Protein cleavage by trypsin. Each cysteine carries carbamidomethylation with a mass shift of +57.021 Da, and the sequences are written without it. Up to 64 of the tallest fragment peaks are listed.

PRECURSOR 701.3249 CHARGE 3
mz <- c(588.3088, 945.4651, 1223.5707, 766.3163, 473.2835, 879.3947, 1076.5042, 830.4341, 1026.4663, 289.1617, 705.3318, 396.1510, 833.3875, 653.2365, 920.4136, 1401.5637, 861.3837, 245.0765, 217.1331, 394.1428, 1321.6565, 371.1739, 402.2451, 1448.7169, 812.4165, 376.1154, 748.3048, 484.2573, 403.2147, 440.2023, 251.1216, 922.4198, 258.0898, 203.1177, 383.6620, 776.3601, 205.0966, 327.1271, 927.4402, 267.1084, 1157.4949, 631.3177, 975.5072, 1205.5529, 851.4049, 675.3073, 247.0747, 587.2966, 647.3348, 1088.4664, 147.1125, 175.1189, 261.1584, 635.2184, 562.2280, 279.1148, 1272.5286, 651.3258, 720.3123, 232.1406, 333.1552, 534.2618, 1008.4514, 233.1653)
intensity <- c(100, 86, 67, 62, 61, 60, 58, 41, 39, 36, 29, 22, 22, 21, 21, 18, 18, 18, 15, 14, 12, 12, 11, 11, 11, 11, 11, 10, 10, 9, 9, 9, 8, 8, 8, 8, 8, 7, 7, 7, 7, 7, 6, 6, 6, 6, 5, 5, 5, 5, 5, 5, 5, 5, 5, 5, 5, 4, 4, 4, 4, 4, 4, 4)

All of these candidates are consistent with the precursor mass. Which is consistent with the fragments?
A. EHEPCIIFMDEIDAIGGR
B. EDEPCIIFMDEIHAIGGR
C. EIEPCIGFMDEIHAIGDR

Answer A: EHEPCIIFMDEIDAIGGR.

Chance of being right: 98%
Peak assignments:
175.1189 y1 +R
232.1406 y2 +G
289.1617 y3 +G
402.2451 y4 +I
473.2835 y5 +A
588.3088 y6 +D
830.4341 y8 +EI
945.4651 y9 +D
1076.5042 y10 +M
1223.5707 y11 +F
267.1084 b2 +EH
396.1510 b3 +E
653.2365 b5 +PC
766.3163 b6 +I
383.6620 b6²⁺
879.3947 b7 +I
440.2023 b7²⁺
1026.4663 b8 +F
1157.4949 b9 +M
1272.5286 b10 +D
1401.5637 b11 +E
812.4165 y8-H2O
927.4402 y9-H2O
1205.5529 y11-H2O
635.2184 b5-H2O
748.3048 b6-H2O
861.3837 b7-H2O
1008.4514 b8-H2O
851.4049 a7
233.1653 int IF-CO
245.0765 int DE
247.0747 int MD
251.1216 int FM-CO
258.0898 int PC
261.1584 int IF
279.1148 int FM
371.1739 int PCI
376.1154 int MDE
394.1428 int FMD
484.2573 int PCII